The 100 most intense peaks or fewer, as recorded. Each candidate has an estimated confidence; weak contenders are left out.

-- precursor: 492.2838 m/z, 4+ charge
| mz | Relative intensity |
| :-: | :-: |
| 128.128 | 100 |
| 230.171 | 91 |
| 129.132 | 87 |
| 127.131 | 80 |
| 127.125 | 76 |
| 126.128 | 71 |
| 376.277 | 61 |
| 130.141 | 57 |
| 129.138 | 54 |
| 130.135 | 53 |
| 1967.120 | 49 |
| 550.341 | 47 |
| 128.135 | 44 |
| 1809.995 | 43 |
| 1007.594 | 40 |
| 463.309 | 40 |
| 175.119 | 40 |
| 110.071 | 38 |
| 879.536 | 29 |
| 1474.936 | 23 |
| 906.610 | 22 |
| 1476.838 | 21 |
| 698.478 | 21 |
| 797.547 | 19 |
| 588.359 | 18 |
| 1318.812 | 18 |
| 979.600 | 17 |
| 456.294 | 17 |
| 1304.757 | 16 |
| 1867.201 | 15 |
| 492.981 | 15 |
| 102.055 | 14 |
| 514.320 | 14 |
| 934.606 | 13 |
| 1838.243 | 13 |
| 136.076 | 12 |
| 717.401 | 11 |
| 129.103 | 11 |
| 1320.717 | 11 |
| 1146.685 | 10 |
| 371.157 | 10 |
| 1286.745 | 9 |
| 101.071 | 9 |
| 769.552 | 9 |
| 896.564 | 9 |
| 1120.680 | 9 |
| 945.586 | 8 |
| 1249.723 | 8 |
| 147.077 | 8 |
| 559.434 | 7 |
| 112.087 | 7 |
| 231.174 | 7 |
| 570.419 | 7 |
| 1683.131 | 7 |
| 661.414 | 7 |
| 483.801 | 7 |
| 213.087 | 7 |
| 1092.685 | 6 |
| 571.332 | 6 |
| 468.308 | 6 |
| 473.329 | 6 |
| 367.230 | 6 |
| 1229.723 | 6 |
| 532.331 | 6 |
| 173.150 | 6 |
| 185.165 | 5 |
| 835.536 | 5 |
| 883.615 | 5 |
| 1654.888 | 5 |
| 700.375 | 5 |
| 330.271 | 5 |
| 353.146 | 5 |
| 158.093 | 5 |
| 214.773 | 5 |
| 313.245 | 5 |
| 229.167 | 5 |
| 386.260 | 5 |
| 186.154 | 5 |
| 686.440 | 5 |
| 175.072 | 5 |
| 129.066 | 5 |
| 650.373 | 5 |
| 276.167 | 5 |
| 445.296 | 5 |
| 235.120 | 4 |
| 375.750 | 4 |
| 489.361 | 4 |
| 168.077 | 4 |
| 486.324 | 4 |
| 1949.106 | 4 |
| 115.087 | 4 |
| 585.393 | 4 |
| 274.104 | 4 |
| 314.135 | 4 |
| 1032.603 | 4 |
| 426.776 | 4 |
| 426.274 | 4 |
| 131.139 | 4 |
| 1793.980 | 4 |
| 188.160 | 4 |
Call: (+229.16)-K(+229.16)YEQIEEGTVRR (99%)
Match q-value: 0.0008 | Organism: Homo sapiens | Observed mass: 1965.106 Da | Residues the ladder does not order: K1-Y2, G8-R11
Interpreted peaks: immonium Q 101.07, immonium E 102.06, immonium R-17 112.09, reporter 126.13, reporter 127.13, reporter 127.13, reporter 128.13, reporter 128.14, reporter 129.13, reporter 129.14, reporter 130.14, reporter 130.14, reporter 131.14, immonium Y 136.08, y1-17 158.09, y1 175.12, cleaved tag 230.17, cleaved tag isotope 231.17, b2^2 375.75, a1 559.43, y5-17 571.33, y5 588.36, y6-17 700.38, y6 717.40, b3 879.54, a4 979.60, b4 1007.59, a5 1092.69, b5 1120.68, b6 1249.72

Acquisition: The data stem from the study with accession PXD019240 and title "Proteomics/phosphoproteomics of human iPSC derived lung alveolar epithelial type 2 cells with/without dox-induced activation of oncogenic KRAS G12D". Sample: Homo sapiens. Protease for the digest: trypsin. Mass spectrometer: Q Exactive HF-X. Note that fragments of known charge are reported as if singly charged.